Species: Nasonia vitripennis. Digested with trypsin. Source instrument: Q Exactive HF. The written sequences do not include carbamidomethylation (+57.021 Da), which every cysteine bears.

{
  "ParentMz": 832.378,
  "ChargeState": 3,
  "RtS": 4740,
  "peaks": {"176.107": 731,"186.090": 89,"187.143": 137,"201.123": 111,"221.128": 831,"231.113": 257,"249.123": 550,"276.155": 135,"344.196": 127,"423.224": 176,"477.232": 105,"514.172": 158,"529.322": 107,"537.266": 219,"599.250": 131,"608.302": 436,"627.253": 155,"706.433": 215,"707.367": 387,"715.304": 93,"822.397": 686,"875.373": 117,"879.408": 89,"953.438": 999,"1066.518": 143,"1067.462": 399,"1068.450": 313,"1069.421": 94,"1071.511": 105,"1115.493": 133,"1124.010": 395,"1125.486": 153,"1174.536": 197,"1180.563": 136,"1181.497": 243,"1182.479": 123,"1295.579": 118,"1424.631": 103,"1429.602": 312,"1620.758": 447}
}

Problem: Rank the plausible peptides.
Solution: FTIDCTHPVEDNIMDVANFEK [very high, 99%]

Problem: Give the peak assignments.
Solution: {"276.155": "y2", "423.224": "y3", "537.266": "y4", "608.302": "y5", "707.367": "y6", "822.397": "y7", "953.438": "y8", "1066.518": "y9", "1180.563": "y10", "1295.579": "y11", "1424.631": "y12", "1620.758": "y14", "879.408": "y15^2", "1067.462": "y18^2", "1124.010": "y19^2", "1174.536": "y20^2", "249.123": "b2", "477.232": "b4", "875.373": "b7", "1429.602": "b12", "715.304": "b12^2", "1115.493": "y19-17^2", "231.113": "b2-18", "344.196": "b3-18", "221.128": "a2", "514.172": "int DCTH"}

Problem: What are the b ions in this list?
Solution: b2, b4, b7 and b12.

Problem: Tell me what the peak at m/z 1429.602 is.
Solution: At m/z 1429.602 the ion is b12, which denotes the first 12 residues (FTIDCTHPVEDN), charge 1+.